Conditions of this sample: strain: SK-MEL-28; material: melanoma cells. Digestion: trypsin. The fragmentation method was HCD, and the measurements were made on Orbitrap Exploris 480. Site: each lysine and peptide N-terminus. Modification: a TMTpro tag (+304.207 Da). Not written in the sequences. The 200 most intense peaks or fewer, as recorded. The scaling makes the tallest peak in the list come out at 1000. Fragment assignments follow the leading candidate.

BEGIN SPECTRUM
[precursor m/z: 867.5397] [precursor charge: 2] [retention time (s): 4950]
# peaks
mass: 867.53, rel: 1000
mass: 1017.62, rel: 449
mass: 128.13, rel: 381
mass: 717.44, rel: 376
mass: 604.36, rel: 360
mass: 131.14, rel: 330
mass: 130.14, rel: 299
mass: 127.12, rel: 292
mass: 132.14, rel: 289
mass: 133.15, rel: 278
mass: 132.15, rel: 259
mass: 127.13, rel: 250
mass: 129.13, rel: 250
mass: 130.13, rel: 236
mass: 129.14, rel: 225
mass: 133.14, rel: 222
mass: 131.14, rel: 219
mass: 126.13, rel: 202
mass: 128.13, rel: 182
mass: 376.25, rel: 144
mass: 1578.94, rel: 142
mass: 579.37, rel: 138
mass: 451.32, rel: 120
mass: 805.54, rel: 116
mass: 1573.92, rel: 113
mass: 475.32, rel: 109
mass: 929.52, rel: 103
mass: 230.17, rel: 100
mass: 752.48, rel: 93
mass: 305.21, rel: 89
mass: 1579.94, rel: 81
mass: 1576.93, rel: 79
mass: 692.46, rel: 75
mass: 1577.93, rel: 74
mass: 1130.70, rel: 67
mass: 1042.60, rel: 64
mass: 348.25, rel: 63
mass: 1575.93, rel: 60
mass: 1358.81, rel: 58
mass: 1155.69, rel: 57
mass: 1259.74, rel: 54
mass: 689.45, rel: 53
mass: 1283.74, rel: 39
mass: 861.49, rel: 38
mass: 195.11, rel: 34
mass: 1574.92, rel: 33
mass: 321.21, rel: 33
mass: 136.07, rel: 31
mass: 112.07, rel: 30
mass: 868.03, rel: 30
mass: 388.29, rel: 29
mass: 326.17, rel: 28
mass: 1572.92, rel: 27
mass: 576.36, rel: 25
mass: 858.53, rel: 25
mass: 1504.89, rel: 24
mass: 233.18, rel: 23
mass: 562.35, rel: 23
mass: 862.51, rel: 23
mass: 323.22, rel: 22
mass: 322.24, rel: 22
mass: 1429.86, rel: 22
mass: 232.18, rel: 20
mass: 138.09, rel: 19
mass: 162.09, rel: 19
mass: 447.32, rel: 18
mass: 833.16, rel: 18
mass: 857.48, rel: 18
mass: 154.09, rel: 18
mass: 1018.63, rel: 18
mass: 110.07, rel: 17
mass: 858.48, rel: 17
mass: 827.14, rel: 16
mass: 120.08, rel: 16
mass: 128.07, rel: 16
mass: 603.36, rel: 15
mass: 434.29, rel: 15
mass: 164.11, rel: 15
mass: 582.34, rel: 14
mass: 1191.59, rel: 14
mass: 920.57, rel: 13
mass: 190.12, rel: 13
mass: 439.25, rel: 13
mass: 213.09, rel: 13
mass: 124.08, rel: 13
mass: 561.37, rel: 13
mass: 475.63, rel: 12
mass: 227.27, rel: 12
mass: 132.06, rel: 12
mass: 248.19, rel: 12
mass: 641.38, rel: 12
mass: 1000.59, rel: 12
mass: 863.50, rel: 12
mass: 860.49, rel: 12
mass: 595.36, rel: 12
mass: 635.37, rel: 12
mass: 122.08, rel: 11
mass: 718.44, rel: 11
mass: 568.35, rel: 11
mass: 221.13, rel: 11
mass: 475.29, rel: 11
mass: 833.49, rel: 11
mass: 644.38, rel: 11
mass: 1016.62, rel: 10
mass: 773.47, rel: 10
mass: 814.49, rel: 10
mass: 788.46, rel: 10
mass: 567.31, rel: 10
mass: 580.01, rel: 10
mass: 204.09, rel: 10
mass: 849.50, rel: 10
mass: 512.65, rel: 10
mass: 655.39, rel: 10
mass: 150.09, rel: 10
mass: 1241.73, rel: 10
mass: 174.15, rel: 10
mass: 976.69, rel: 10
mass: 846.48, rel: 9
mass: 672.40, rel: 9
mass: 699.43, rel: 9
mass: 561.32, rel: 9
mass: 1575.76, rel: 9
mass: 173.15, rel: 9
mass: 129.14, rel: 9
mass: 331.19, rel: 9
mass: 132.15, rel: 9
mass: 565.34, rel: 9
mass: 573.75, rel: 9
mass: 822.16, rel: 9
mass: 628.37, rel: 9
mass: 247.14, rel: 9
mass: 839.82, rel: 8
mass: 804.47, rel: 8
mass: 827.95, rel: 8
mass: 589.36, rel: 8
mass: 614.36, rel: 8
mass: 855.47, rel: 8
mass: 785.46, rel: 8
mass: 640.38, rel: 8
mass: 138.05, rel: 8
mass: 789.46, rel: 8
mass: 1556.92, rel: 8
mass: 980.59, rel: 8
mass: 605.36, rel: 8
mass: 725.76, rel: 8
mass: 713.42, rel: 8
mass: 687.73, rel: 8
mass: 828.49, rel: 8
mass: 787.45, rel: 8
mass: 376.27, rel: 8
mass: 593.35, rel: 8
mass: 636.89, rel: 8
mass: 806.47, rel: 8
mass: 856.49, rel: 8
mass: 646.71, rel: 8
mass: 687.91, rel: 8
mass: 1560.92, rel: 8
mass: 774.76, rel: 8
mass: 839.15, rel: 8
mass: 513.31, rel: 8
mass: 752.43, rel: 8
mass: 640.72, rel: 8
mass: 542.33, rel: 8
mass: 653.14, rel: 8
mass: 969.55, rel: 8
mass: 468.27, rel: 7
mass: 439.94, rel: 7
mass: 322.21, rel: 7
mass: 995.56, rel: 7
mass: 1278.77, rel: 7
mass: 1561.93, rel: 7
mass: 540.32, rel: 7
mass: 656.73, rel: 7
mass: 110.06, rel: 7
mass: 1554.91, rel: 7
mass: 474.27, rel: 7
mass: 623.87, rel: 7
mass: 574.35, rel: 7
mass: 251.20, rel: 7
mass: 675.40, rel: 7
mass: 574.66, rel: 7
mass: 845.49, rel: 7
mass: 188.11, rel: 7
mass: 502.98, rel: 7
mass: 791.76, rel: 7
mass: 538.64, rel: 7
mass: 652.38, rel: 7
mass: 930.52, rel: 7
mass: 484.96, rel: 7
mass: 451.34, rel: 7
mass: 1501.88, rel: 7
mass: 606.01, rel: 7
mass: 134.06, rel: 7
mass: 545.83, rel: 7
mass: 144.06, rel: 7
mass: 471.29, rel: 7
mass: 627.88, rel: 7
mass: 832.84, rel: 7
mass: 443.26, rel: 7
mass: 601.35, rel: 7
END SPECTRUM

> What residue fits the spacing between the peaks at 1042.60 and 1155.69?
The gap amounts to 113.09; the matching residue is leucine or isoleucine (L/I) at residue mass 113.08.

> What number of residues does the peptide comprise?
Peptide length = 10 residues.

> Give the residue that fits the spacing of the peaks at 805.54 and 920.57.
Difference 115.03, in line with aspartate (D) (residue mass 115.03).

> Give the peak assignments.
y1 +K = 451.32; y2 +Q = 579.37; y3 +I = 692.46; y4 +L = 805.54; y5 +D = 920.57; y6 +P = 1017.62; y7 +I = 1130.70; y8 +E = 1259.74; y9 +V = 1358.81; b1 +A = 376.25; b2 +V = 475.32; b3 +E = 604.36; b4 +I = 717.44; b6 +PD = 929.52; b7 +L = 1042.60; b8 +I = 1155.69; b9 +Q = 1283.74; y1-17 = 434.29; y2-18 = 561.37; y2-17 = 562.35; y6-17 = 1000.59; y8-18 = 1241.73; b4-18 = 699.43; a1 = 348.25; a2 = 447.32; a3 = 576.36; a4 = 689.45; parent-18^2 = 858.53; parent^2 = 867.53; int(PD) = 213.09; int(IPD) = 326.17; int(VEIP) = 439.25; int(PDLIQ) = 567.31; whole tag = 305.21; tag reporter = 126.13; tag reporter = 127.12; tag reporter = 127.13; tag reporter = 128.13; tag reporter = 128.13; tag reporter = 129.13; tag reporter = 129.14; tag reporter = 129.14; tag reporter = 130.13; tag reporter = 130.14; tag reporter = 131.14; tag reporter = 131.14; tag reporter = 132.14; tag reporter = 132.15; tag reporter = 132.15; tag reporter = 133.14; tag reporter = 133.15; b3 13C = 605.36; b4 13C = 718.44; parent^2 13C = 868.03; b6 13C = 930.52; y6 13C = 1018.63

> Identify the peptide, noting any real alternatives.
AVEIPDLIQK (prob. 99%)

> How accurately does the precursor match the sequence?
Error +3.7 ppm vs. calculated m/z 867.5365.

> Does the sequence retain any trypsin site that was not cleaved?
It has none.

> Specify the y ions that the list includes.
y1, y2, y3, y4, y5, y6, y7, y8 and y9.

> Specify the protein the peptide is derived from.
Ubiquitin-fold modifier-conjugating enzyme 1 (UFC1, Q9Y3C8), residues 147 to 156.